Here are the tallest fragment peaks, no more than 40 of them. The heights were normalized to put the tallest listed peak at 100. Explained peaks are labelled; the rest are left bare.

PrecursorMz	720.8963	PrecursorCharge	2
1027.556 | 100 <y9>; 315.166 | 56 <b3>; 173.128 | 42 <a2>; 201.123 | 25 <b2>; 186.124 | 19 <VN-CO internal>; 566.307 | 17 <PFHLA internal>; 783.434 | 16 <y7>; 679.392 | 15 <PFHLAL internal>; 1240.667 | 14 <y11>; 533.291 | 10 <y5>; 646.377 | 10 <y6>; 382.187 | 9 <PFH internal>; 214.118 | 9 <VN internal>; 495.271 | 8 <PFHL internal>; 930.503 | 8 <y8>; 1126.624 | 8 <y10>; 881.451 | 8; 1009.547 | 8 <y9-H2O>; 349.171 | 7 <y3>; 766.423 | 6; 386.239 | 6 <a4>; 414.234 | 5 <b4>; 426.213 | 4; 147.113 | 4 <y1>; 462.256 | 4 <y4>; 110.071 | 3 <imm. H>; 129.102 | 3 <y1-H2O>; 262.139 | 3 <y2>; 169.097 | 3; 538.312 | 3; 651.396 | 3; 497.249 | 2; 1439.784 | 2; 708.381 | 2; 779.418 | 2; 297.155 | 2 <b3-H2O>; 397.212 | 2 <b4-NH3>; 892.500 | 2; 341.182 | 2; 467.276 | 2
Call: TVNVPFHLALSDK
Match confidence: very high
Calculated mass: 1439.7773 Da
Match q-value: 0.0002
Observed mass: 1439.778 Da
Order taken from the database: T1-V2

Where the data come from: Protein digestion was performed with trypsin. The mass spectrometer was Orbitrap Fusion Lumos.